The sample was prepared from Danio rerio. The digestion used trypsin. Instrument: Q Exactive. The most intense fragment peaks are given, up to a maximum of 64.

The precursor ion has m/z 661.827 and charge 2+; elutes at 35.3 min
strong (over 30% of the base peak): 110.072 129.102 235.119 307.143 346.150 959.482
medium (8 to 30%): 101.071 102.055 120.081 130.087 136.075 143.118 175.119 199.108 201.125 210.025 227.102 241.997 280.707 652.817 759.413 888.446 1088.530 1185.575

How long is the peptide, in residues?
A total of 12 residues.

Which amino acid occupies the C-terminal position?
Arginine [R].

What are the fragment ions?
110.072 -> imm. H; 235.119 -> b2; 346.150 -> b3-H2O; 959.482 -> y9; 1185.575 -> y11; 175.119 -> y1; 1088.530 -> y10; 101.071 -> imm. Q; 227.102 -> int(PE); 652.817 -> precursor-H2O(2+); 759.413 -> y7; 199.108 -> int(PE-CO); 888.446 -> y8; 102.055 -> imm. E

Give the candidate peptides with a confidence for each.
HPEAETAQNAVR
Probability correct: 99%

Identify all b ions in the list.
b2.